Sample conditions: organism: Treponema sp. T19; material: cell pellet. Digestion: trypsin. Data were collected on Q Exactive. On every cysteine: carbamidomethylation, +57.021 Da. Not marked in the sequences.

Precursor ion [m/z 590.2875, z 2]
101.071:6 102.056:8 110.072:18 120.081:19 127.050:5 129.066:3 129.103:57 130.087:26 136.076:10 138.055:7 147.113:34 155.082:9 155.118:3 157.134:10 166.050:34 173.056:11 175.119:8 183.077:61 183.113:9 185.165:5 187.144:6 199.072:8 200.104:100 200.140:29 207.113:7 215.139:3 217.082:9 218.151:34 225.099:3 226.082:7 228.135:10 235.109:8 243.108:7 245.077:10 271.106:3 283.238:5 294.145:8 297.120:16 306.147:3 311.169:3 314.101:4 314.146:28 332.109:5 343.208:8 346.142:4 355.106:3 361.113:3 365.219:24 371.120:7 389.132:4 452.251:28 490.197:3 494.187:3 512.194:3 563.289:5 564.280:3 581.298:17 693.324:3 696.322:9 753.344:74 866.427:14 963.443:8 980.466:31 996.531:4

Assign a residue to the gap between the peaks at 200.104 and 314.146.
The separation is 114.042, consistent with asparagine (N) at residue mass 114.043.

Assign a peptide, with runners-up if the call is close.
AQNLGDESFAK
Assignment confidence: confident
Other candidates: nothing close

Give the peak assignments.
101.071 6 imm(Q)
102.056 8 imm(E)
110.072 18 n/a
120.081 19 imm(F)
127.050 5 n/a
129.066 3 n/a
129.103 57 y1-H2O
130.087 26 y1-NH3
136.076 10 n/a
138.055 7 n/a
147.113 34 y1
155.082 9 n/a
155.118 3 n/a
157.134 10 n/a
166.050 34 n/a
173.056 11 internal GD
175.119 8 n/a
183.077 61 b2-NH3
183.113 9 n/a
185.165 5 n/a
187.144 6 n/a
199.072 8 internal ES-H2O
200.104 100 b2
200.140 29 y2-H2O
207.113 7 internal SF-CO
215.139 3 n/a
217.082 9 internal ES
218.151 34 y2
225.099 3 n/a
226.082 7 n/a
228.135 10 internal NL
235.109 8 internal SF
243.108 7 internal QN
245.077 10 internal DE
271.106 3 n/a
283.238 5 n/a
294.145 8 n/a
297.120 16 b3-NH3
306.147 3 internal SFA
311.169 3 n/a
314.101 4 internal DES-H2O
314.146 28 b3
332.109 5 internal DES
343.208 8 n/a
346.142 4 n/a
355.106 3 n/a
361.113 3 n/a
365.219 24 y3
371.120 7 n/a
389.132 4 internal GDES
452.251 28 y4
490.197 3 n/a
494.187 3 n/a
512.194 3 n/a
563.289 5 y5-H2O
564.280 3 n/a
581.298 17 y5
693.324 3 n/a
696.322 9 y6
753.344 74 y7
866.427 14 y8
963.443 8 y9-NH3
980.466 31 y9
996.531 4 n/a

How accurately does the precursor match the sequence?
The calculated m/z equals 590.2857; accordingly, the error equals +3.1 ppm.

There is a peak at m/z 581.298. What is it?
m/z 581.298 represents y5, namely the last 5 residues (ESFAK), charge 1+.

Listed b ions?
b2 and b3.

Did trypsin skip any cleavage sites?
It has none.